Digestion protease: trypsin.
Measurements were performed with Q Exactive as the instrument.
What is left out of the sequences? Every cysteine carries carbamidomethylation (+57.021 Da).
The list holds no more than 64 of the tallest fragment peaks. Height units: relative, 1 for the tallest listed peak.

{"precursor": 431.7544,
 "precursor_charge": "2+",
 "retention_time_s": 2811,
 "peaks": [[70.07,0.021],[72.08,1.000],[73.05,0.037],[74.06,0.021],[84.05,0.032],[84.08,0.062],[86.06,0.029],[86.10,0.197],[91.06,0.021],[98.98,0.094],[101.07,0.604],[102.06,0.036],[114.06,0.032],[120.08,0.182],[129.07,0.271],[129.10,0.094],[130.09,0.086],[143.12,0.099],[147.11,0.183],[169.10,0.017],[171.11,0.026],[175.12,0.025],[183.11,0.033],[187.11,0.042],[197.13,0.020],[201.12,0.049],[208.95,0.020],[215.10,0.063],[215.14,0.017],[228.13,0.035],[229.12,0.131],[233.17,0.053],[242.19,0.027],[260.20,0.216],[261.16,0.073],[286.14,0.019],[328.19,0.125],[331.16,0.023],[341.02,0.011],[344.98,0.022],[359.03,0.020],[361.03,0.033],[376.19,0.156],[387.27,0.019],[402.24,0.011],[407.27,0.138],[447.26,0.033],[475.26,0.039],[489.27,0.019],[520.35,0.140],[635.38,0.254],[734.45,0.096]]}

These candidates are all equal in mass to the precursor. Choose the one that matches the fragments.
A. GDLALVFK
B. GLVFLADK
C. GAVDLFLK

C, sequence GAVDLFLK. Matched b and y ions: 2 for A, 2 for B and 8 for C.

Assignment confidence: secure
Explained peaks:
72.08: V immonium
84.08: K-17 immonium
86.10: L/I immonium
101.07: a2
120.08: F immonium
129.07: b2
129.10: y1-18
130.09: y1-17
143.12: AV-28 internal
147.11: y1
171.11: AV internal
187.11: VD-28 internal
201.12: DL-28 internal
215.10: VD internal
228.13: b3
229.12: DL internal
233.17: LF-28 internal
242.19: y2-18
260.20: y2
261.16: LF internal
286.14: AVD internal
328.19: VDL internal
376.19: DLF internal
407.27: y3
475.26: VDLF internal
489.27: DLFL internal
520.35: y4
635.38: y5
734.45: y6